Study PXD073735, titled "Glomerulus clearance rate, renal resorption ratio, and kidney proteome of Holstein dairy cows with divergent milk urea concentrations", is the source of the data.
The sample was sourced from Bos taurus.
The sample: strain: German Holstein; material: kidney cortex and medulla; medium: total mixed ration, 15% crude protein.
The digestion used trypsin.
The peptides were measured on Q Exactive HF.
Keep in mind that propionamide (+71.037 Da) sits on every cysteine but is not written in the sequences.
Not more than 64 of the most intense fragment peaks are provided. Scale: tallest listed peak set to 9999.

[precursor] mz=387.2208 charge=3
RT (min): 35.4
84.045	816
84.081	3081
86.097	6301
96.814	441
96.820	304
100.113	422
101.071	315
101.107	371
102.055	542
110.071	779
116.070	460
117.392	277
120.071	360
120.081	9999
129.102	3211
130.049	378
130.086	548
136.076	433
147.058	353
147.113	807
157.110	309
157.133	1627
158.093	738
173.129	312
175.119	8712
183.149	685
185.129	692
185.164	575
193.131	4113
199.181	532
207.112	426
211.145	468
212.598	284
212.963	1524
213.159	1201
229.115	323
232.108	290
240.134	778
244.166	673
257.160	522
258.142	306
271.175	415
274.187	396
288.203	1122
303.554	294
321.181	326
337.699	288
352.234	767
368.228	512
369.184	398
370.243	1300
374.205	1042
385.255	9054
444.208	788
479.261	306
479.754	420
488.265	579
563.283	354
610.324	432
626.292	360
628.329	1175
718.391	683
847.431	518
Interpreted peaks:
- y1, 175.119
- y2, 288.203
- y3, 385.255
- y3 2+, 193.131
- y6, 718.391
- y7, 847.431
- y8 2+, 488.265
- b2, 185.129
- b6, 628.329
- y1-H2O, 157.110
- y1-NH3, 158.093
- y2-NH3, 271.175
- y3-NH3, 368.228
- y8-H2O 2+, 479.261
- y8-NH3 2+, 479.754
- b6-H2O, 610.324
- a2, 157.133
- internal PI-CO, 183.149
- internal PI, 211.145
- internal KEEG, 444.208
- imm. E-H2O, 84.045
- imm. K-NH3, 84.081
- imm. L/I, 86.097
- imm. K, 101.107
- imm. E, 102.055
- imm. F, 120.081
What it could be:
#1 ALKEEGFPIR | 99%
Mods: none
Chemical formula: C53H86N14O15
Monoisotopic mass: 1158.6397 Da
Precursor mass error: +0.7 ppm
Matched intensity: 71%
Backbone bonds with an ion: 7 of 9
Species: Bos taurus
Observed mass: 1158.641 Da